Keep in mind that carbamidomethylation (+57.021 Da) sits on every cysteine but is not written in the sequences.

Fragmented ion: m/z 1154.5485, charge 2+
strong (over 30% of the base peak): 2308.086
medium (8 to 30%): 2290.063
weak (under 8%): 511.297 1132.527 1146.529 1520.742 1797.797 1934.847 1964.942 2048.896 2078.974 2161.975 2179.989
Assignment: VEDMAELTCLNEASVLHNLK + a sodium ion in place of a proton (+21.982 Da) (site open)
Estimated confidence: 40%
Could also be: none of these (60%)
Marked peaks: {"y4": 511.297, "y17": 1964.942, "b16": 1797.797, "b17": 1934.847, "b18": 2048.896, "b19": 2161.975, "precursor": 2308.086}

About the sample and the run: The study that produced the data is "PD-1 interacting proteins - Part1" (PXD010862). The analysed material came from Mus musculus. Conditions of this sample: material: CD4+ effector T cells; extract: Strep-Tactin affinity purification of PD-1 complexes. The digest was prepared with trypsin. The instrument used was Orbitrap Fusion Lumos. These are deconvoluted peaks, so an ion of higher charge, the precursor included, can appear at its 1+ m/z.